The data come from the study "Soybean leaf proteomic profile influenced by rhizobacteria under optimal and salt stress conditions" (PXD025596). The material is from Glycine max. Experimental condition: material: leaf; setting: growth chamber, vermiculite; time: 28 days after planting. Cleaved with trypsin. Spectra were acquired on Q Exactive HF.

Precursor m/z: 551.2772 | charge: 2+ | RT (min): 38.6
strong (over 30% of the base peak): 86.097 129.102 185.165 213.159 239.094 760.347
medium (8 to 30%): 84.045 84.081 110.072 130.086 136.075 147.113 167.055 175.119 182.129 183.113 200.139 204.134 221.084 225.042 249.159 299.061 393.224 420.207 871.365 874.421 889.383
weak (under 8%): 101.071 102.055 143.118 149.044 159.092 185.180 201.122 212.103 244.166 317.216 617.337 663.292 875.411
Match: VIEPNESEGK
Confidence: 99%
Mods: none | Theoretical neutral mass: 1100.5350 Da | Precursor mass error: +4.4 ppm | Measured neutral mass: 1100.540 Da | Order not shown by the fragments: V1-I2, N5-E6, S7-E8
Annotation: 86.097 Imm-L/I, 185.165 a(2)+, 129.102 y(1)-H2O+, 213.159 b(2)+, 760.347 y(7)+, 84.081 Imm-K-NH3, 204.134 y(2)+, 147.113 y(1)+, 420.207 y(4)+, 84.045 Imm-E-H2O, 889.383 y(8)+, 130.086 y(1)-NH3+, 663.292 y(6)+, 212.103 int. PN, 102.055 Imm-E